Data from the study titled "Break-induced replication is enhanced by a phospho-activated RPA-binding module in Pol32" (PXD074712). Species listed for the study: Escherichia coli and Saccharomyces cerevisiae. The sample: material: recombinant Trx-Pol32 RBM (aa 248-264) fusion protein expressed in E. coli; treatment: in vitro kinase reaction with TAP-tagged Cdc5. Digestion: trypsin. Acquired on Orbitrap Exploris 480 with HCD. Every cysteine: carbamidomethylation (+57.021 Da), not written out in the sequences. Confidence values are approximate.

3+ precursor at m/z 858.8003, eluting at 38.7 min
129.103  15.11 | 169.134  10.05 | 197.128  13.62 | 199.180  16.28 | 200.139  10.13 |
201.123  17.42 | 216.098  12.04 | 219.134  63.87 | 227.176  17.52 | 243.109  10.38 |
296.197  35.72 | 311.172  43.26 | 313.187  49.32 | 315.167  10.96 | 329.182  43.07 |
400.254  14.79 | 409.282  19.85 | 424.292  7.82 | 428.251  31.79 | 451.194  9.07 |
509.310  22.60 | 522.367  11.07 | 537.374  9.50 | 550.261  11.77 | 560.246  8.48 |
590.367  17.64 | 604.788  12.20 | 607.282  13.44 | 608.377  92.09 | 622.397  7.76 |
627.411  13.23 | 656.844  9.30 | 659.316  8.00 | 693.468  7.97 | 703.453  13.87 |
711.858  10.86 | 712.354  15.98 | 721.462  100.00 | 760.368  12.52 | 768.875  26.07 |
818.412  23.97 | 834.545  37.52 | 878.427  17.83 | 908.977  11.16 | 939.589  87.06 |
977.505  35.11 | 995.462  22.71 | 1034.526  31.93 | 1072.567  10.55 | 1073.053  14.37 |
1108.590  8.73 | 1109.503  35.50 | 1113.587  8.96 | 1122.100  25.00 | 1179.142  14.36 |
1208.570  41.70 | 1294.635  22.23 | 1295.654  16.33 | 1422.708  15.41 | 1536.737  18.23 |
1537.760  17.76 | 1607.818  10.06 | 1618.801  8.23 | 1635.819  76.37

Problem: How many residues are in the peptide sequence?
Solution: 24 residues long.

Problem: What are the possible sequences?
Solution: ISQVPTHDVGPYQNVPSKPVVILS
Reliability: 99%
Competing matches: none close

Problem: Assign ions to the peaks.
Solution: 608.377 internal PSKPVV, 939.589 y9, 1635.819 b15, 219.134 y2, 313.187 internal PSK, 311.172 b3-18, 329.182 b3, 296.197 internal PVV, 977.505 b9, 1034.526 b10, 428.251 b4, 768.875 b14^2, 1122.100 b21^2, 818.412 b15^2, 509.310 internal PSKPV, 1294.635 b12, 409.282 internal PVVI, 1536.737 b14, 878.427 b8, 227.176 internal IL, 201.123 b2, 199.180 internal IL-28, 712.354 b13^2 M+1, 1422.708 b13, 400.254 a4, 1179.142 y22-17^2, 197.128 internal VP, 607.282 internal PTHDVG, 627.411 y6, 760.368 b14-17^2, 216.098 internal SQ, 550.261 internal PTHDV, 522.367 internal PVVIL, 315.167 internal SQV, 711.858 b13^2, 1072.567 b20^2, 243.109 internal QN, 1607.818 a15, 169.134 internal VP-28, 451.194 internal PTHD, 1113.587 b11-18, 1618.801 b15-17, 424.292 internal KPVV

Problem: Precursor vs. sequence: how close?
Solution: The mass error is -2.4 ppm, as the calculated m/z is 858.8024.

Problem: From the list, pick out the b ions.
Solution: b2, b3, b4, b8, b9, b10, b12, b13, b14, b15, b20 and b21.